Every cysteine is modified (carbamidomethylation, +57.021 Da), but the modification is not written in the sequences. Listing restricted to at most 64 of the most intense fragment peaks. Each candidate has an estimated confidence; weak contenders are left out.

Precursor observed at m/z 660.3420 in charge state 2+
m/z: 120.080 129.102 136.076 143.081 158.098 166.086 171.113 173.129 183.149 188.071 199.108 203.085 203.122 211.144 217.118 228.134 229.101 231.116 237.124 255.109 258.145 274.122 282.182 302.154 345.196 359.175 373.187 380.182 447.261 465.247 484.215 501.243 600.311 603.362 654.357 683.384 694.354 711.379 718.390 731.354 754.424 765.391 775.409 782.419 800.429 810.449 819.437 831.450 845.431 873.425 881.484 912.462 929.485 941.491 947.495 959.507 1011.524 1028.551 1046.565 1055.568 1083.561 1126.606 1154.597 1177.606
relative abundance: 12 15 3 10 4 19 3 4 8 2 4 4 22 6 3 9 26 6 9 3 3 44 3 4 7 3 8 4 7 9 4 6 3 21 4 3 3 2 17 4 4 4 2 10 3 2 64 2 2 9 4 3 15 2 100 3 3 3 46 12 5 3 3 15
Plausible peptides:
- AAMVQTDRPIAF | 99%
Modifications: none; Formula: C58H94N16O17S; Theoretical neutral mass: 1318.6704 Da; Error: -0.7 ppm; Backbone bonds with an ion: 9 of 11; Source protein: Acetyl-CoA hydrolase (CELE_ZK1320.9, Q09657); Position in protein: 207-218; Protein's organism: Caenorhabditis elegans; Stretches of unproven order: P9-I10
Annotation:
- y1, 166.086
- y2, 237.124
- y4, 447.261
- y5, 603.362
- y6, 718.390
- y7, 819.437
- y8, 947.495
- y9, 1046.565
- y10, 1177.606
- b2, 143.081
- b3, 274.122
- b4, 373.187
- b8, 873.425
- b10, 1083.561
- b11, 1154.597
- y8-H2O, 929.485
- y8-H2O^2, 465.247
- y9-H2O, 1028.551
- a4, 345.196
- a8, 845.431
- a10, 1055.568
- a11, 1126.606
- internal PI-CO, 183.149
- internal AM, 203.085
- internal MV-CO, 203.122
- internal PI, 211.144
- internal VQ, 228.134
- internal MV, 231.116
- internal PIA, 282.182
- internal AMV, 302.154
- internal MVQ, 359.175
- internal QTDR, 501.243
- immonium F, 120.080

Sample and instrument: Species of origin: Caenorhabditis elegans. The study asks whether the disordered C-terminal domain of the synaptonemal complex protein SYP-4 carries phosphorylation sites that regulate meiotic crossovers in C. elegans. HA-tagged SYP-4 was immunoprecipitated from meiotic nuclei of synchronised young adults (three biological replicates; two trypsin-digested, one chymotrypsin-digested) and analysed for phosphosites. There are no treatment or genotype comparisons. Sample details: strain: syp-4::ha(ie29); gfp::cosa-1(meIs8); genotype: HA-tagged SYP-4, GFP-tagged COSA-1; material: meiotic nuclei from germline; time: young adult (48 hours after L1); medium: peptone-enriched nematode growth medium with E. coli OP50; treatment: bait: anti-HA antibody (SYP-4::HA); extract: anti-HA immunoprecipitation, in-gel digestion. The proteins were cleaved with chymotrypsin.